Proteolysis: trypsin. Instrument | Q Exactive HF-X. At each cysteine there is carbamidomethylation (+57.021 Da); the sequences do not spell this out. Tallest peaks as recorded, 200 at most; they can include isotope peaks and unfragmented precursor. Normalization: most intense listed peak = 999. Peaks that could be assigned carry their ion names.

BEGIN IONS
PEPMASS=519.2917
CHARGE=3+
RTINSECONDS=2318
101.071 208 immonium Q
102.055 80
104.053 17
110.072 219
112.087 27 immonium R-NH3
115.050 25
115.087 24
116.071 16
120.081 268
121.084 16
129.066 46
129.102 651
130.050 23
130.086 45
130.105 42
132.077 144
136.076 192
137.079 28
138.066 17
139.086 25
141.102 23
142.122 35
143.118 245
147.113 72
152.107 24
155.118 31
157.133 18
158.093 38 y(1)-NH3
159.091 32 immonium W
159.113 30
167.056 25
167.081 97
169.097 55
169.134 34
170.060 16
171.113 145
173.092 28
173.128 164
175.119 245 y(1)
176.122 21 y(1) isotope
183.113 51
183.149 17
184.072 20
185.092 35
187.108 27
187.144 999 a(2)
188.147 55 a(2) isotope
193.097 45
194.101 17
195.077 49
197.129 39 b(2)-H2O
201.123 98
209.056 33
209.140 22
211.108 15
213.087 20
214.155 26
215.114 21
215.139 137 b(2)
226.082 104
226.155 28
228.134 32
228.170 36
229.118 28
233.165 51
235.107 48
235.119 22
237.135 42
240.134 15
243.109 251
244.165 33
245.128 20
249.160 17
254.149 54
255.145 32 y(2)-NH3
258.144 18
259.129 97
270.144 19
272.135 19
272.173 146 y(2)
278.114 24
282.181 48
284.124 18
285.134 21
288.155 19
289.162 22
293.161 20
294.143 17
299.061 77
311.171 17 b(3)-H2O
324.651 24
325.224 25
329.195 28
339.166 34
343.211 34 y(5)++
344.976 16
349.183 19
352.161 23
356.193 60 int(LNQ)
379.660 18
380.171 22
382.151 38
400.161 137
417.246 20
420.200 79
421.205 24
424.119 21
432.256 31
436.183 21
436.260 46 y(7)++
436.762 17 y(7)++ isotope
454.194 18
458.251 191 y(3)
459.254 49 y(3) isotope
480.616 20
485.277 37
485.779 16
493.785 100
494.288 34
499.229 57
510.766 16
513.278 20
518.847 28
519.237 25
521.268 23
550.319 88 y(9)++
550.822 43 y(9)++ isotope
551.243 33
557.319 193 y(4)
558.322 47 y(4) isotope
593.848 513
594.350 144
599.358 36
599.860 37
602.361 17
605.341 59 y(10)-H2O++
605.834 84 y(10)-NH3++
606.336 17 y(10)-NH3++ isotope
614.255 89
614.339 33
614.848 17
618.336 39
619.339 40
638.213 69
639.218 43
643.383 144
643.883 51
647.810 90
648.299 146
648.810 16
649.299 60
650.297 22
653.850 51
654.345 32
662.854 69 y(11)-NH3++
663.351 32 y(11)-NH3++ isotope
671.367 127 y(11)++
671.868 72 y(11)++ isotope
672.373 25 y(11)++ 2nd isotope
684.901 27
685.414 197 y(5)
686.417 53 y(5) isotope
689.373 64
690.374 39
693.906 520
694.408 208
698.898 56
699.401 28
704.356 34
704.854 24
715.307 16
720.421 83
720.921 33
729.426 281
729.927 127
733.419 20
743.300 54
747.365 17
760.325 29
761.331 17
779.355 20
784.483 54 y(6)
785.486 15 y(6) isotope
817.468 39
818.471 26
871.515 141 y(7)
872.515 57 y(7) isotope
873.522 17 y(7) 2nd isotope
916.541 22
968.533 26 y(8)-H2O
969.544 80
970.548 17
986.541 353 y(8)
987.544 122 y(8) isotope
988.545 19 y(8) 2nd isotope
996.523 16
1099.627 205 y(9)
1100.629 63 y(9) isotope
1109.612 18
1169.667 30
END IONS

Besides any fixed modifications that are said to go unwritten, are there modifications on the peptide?
No, there is none to report.

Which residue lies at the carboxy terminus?
Arginine, i.e. R.

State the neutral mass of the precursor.
1554.853 Da, found by subtracting 1.00728 from the m/z and multiplying the difference by 3.

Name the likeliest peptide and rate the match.
TLNQIDSVKVWPR 0.99

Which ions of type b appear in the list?
b2.